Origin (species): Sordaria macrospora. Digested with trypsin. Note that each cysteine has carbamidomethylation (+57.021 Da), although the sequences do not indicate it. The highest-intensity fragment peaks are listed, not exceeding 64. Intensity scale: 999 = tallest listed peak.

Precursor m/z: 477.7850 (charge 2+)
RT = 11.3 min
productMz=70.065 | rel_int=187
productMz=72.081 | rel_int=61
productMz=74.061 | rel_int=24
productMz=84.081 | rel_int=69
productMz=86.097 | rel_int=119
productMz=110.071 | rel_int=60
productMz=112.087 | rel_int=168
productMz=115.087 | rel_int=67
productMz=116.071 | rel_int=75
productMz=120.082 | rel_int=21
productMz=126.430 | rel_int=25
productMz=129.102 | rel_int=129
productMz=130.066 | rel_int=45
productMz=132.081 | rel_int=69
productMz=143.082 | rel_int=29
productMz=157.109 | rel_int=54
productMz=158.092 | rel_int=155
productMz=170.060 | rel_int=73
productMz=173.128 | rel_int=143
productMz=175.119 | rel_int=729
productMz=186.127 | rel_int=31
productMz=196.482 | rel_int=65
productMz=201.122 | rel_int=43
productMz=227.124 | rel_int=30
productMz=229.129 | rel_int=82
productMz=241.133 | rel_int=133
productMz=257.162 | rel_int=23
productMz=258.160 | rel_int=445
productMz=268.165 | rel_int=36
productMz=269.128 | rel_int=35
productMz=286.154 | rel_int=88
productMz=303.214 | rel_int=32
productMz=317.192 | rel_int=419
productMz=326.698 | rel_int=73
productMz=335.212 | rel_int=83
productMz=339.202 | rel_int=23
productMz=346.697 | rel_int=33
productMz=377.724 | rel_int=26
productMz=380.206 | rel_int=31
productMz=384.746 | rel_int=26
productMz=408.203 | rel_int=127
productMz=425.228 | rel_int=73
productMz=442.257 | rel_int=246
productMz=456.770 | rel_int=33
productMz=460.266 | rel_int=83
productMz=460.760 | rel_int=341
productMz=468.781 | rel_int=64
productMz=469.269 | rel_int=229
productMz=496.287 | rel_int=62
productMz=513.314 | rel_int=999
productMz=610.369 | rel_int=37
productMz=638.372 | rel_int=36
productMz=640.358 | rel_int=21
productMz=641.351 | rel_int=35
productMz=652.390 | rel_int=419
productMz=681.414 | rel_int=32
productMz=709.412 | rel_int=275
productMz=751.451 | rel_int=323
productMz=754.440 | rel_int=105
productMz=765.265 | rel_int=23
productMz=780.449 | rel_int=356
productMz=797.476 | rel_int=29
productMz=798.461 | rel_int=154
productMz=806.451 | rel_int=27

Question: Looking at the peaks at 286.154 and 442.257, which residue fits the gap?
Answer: The gap comes to 156.103. The residue that fits is arginine (R), residue mass 156.101.

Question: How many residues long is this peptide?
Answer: 8 amino acid residues.

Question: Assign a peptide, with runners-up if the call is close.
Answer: WVRPVAAR, almost certain

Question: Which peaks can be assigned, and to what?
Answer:
- 175.119: y1
- 317.192: y3
- 513.314: y5
- 257.162: y5(2+)
- 335.212: y6(2+)
- 384.746: y7(2+)
- 286.154: b2
- 442.257: b3
- 638.372: b5
- 709.412: b6
- 780.449: b7
- 157.109: y1-18
- 158.092: y1-17
- 229.129: y2-17
- 496.287: y5-17
- 652.390: y6-17
- 326.698: y6-17(2+)
- 751.451: y7-17
- 425.228: b3-17
- 346.697: b6-17(2+)
- 258.160: a2
- 681.414: a6
- 468.781: prec-18(2+)
- 469.269: prec-17(2+)
- 115.087: internal AA-28
- 143.082: internal AA
- 268.165: internal PVA
- 339.202: internal PVAA
- 70.065: immonium P
- 72.081: immonium V
- 112.087: immonium R-17